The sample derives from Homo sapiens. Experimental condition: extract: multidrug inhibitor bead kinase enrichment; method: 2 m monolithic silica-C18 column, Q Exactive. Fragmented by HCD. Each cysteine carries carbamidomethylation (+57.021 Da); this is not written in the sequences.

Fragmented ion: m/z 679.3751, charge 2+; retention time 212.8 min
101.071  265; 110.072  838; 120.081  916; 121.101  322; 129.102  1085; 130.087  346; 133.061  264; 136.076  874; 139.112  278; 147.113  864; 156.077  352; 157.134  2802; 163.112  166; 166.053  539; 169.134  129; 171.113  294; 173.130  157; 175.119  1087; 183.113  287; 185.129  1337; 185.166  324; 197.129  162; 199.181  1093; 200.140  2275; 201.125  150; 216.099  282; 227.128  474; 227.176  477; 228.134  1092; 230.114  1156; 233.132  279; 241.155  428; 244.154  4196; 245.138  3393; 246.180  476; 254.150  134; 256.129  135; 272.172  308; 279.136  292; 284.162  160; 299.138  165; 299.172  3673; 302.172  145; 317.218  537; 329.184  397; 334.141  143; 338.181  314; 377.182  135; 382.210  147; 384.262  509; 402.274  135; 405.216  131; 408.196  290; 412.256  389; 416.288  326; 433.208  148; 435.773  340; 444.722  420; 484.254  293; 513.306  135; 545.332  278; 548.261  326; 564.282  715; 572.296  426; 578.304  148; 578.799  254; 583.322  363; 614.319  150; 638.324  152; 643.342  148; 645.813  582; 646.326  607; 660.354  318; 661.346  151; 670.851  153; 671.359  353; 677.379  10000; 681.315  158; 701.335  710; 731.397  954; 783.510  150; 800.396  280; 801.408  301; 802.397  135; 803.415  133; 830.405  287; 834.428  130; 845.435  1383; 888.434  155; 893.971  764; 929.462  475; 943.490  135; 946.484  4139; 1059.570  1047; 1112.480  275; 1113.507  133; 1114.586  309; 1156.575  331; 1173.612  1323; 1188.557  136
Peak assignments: y1 147.113 | y2 246.180 | y3 317.218 | y4 416.288 | y5 545.332 | y7 731.397 | y8 845.435 | y9 946.484 | y10 1059.570 | y11 1173.612 | b2 185.129 | b3 299.172 | b4 412.256 | b5 513.306 | y1-H2O 129.102 | y1-NH3 130.087 | y9-NH3 929.462 | y11-NH3 1156.575 | y11-H2O 2+ 578.304 | y11-NH3 2+ 578.799 | a2 157.134 | a4 384.262 | prec-NH3 2+ 670.851 | int NIT 329.184
Interpretation: AINITNGEEVAVK (0.99)
Elemental formula: C58H100N16O21; Calculated mass: 1356.7249 Da; Mass error: +7.9 ppm; Explained intensity: 34%; Protein: Casein kinase I isoform alpha (CSNK1A1, P48729); Location: 34-46